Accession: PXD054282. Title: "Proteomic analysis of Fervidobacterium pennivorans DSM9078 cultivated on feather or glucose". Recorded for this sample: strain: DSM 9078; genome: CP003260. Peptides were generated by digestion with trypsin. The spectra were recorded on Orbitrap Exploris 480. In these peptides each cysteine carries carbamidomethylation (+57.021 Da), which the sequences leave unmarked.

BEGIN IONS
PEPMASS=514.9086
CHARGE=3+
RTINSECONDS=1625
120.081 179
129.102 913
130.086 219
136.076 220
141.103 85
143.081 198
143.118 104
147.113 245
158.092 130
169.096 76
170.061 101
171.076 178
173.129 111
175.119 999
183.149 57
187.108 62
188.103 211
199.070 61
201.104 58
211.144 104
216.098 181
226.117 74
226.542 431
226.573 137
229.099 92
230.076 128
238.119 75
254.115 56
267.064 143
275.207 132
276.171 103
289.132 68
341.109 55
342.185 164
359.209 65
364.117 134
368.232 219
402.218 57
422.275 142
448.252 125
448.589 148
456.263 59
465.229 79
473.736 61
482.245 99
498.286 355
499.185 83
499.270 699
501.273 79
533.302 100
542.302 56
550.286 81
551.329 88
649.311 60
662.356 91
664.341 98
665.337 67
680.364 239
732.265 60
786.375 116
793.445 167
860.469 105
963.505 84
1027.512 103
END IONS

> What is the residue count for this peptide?
Peptide length = 13 residues.

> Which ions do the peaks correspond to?
y1 147.113, y2 275.207, y3 422.275, y5 680.364, y6 793.445, y8 1027.512, b2 216.098, y1-H2O 129.102, y1-NH3 130.086, y4-H2O 533.302, y5-H2O 662.356, b2-NH3 199.070, b7-H2O 732.265, a2 188.103, imm F 120.081

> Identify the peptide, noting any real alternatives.
* NTDNASM(+15.99)IEEFKK - very strong, 99%

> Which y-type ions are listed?
y1, y2, y3, y5, y6 and y8.

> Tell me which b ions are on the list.
b2.

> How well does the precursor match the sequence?
The calculated m/z comes out at 514.9083, for an error of +0.5 ppm.

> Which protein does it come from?
Aspartate/tyrosine/aromatic aminotransferase (Ferpe_1083, H9UCE5), residues 278 to 290.